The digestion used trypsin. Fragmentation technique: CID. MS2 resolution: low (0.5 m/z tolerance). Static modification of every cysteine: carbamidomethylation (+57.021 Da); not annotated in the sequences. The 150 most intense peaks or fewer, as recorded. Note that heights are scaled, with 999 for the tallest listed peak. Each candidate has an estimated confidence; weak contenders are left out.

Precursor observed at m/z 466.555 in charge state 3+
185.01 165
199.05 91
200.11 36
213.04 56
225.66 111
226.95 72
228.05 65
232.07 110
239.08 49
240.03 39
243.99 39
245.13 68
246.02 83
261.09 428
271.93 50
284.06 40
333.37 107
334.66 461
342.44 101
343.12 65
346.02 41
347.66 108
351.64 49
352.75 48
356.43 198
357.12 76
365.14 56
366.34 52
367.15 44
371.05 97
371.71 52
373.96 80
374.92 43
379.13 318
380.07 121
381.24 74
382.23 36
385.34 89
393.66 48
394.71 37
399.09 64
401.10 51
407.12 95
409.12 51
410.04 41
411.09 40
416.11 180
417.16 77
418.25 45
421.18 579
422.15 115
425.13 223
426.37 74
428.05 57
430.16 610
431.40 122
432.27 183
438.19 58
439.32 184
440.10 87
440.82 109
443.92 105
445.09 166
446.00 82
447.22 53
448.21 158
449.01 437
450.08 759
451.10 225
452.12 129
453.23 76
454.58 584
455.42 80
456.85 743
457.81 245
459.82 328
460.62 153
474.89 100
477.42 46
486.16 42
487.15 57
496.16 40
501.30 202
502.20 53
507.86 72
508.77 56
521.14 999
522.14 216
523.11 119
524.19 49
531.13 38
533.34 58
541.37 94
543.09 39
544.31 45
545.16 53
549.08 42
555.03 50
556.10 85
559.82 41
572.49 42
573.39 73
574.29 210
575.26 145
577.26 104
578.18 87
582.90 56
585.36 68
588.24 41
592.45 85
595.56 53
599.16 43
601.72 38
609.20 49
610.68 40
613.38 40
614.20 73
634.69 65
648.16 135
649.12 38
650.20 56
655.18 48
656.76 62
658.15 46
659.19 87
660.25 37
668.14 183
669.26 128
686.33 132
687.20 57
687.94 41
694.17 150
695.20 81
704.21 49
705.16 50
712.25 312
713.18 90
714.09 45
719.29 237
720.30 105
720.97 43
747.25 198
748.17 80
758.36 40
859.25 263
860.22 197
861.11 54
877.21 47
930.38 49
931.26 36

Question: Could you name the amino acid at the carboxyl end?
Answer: The residue is arginine (R).

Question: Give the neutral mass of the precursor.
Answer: A neutral mass of 1396.643 Da follows from (m/z − 1.00728) × 3.

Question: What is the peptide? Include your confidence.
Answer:
1. EDLRDTFAAM(ox)GR (0.99)

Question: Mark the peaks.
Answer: 232.07 [y2]; 261.09 [y5++]; 334.66 [y6++]; 379.13 [y3]; 385.34 [y7++ or y10+++]; 430.16 [b7-H2O++]; 439.32 [b7++]; 450.08 [y4]; 451.10 [y4 13C]; 474.89 [b8++]; 521.14 [y5]; 522.14 [y5 13C]; 577.26 [y10++]; 668.14 [y6]; 877.21 [b7]

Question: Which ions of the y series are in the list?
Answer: y2, y3, y4, y5, y6 and y10.

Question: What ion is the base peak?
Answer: Ion y5 is the peak at m/z 521.14: the last 5 residues (AAMGR), charge 1+.